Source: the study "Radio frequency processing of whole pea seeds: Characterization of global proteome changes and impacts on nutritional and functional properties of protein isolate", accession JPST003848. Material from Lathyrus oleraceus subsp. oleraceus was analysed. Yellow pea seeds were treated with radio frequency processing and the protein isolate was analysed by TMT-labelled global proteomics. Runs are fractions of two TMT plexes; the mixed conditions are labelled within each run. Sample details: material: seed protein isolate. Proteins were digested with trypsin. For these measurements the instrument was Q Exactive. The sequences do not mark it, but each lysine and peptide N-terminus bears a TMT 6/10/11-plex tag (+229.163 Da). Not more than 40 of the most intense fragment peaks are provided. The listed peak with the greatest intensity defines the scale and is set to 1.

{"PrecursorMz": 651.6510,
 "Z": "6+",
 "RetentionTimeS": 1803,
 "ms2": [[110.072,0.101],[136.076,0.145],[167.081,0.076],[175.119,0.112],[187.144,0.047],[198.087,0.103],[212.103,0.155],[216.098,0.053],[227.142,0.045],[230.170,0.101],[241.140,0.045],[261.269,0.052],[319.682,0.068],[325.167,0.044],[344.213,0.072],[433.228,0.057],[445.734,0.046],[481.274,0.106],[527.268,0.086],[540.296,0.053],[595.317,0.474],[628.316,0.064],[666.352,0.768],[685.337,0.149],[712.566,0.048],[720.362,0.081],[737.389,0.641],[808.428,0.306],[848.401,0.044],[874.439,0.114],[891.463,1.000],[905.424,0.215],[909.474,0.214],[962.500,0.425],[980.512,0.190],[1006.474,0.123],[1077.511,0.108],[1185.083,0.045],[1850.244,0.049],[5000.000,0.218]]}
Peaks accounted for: 110.072: imm. H, 136.076: imm. Y, 175.119: y1, 198.087: internal-NT-H2O, 212.103: internal-NP, 216.098: internal-NT, 230.170: intact tag, 241.140: b2++, 325.167: b4-NH3++, 344.213: b1, 481.274: b2, 527.268: y5, 540.296: b9++, 595.317: b3, 628.316: y6, 666.352: b4, 685.337: y7, 720.362: b5-NH3, 737.389: b5, 808.428: b6, 848.401: y8, 891.463: b7-H2O, 905.424: y9, 909.474: b7, 962.500: b8-H2O, 980.512: b8, 1006.474: y10, 1077.511: y11
Candidate: NHNAAATAVNTLGQGQNHTTGTGGNPNATGYGTGGTHR [high]
Molecular formula: C156[13C]4H251N56[15N]O58 | Monoisotopic mass: 3903.8548 Da | Precursor mass error: +1.9 ppm | Matched intensity: 87% | Backbone bonds with an ion: 17 of 37 | Neutral mass: 3903.862 Da | Stretches of unproven order: N10-N27, G34-H37